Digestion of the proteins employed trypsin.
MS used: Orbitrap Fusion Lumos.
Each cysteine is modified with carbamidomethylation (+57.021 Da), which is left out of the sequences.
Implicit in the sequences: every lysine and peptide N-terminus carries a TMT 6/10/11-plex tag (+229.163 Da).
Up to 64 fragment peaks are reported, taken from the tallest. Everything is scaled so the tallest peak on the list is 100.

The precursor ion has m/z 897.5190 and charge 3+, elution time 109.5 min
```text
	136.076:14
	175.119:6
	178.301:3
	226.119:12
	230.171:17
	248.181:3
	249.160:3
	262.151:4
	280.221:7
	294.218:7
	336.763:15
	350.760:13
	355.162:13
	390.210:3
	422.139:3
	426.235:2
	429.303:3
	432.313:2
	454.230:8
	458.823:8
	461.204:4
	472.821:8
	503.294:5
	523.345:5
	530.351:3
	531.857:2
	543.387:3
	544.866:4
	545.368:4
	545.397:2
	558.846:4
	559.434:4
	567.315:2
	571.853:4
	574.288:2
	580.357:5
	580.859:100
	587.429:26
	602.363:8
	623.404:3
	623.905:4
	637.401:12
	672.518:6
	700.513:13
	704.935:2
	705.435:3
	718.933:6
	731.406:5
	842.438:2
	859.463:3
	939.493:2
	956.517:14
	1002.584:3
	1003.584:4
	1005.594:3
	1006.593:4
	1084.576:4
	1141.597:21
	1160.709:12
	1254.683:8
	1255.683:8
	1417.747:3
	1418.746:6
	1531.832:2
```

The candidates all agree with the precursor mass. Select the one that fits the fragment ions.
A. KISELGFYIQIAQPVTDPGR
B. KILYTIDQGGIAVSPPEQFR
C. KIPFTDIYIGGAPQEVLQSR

Candidate C: KIPFTDIYIGGAPQEVLQSR.

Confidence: very strong
Interpreted peaks:
| m/z | ion |
|---|---|
| 136.076 | Imm-Y |
| 175.119 | y_1+ |
| 226.119 | PQ internal |
| 230.171 | whole tag |
| 262.151 | y_2+ |
| 294.218 | b_1++ |
| 350.760 | b_2++ |
| 355.162 | PQE internal |
| 390.210 | y_3+ |
| 454.230 | PQEV internal |
| 461.204 | PFTD internal |
| 472.821 | b_4++ |
| 503.294 | y_4+ |
| 523.345 | b_5++ |
| 559.434 | a_1+ |
| 567.315 | PQEVL internal |
| 571.853 | b_6-H2O++ |
| 574.288 | PFTDI internal |
| 580.859 | b_6++ |
| 587.429 | b_1+ |
| 602.363 | y_5+ |
| 637.401 | b_7++ |
| 672.518 | a_2+ |
| 700.513 | b_2+ |
| 718.933 | b_8++ |
| 731.406 | y_6+ |
| 842.438 | y_7-NH3+ |
| 859.463 | y_7+ |
| 939.493 | y_8-NH3+ |
| 956.517 | y_8+ |
| 1084.576 | y_10+ |
| 1141.597 | y_11+ |
| 1160.709 | b_6+ |
| 1254.683 | y_12+ |
| 1255.683 | y_12+ iso1 |
| 1417.747 | y_13+ |